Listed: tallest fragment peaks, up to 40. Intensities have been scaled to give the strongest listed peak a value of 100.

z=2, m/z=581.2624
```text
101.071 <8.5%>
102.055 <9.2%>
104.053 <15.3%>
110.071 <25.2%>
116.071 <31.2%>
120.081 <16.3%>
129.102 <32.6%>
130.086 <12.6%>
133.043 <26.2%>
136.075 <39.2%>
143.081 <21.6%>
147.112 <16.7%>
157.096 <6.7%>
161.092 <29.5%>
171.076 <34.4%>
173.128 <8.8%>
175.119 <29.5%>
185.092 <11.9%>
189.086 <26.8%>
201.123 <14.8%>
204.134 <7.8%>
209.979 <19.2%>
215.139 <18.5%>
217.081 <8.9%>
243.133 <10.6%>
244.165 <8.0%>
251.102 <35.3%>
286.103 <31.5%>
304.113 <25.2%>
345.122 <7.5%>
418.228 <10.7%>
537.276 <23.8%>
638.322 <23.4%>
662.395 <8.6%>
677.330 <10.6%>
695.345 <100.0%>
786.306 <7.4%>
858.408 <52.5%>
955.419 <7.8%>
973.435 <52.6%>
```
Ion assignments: 175.119 = y1 | 537.276 = y4 | 638.322 = y5 | 695.345 = y6 | 858.408 = y7 | 973.435 = y8 | 189.086 = b2 | 304.113 = b3 | 677.330 = y6-H2O | 955.419 = y8-H2O | 171.076 = b2-H2O | 286.103 = b3-H2O | 161.092 = a2 | 217.081 = internal-TD | 101.071 = Q immonium | 120.081 = F immonium | 136.075 = Y immonium
Best hit: STDYGTSFQR (0.99)
Protein match: VPS10 domain-containing receptor SorCS1-like (LOC116287099, A0A6P8HAP6) | Protein positions: 141-150 | Residues whose order the peaks leave open: S1-T2, S7-Q9

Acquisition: Sample origin: Actinia fragacea. enzyme=trypsin. The mass spectrometer used for acquisition was Q Exactive HF.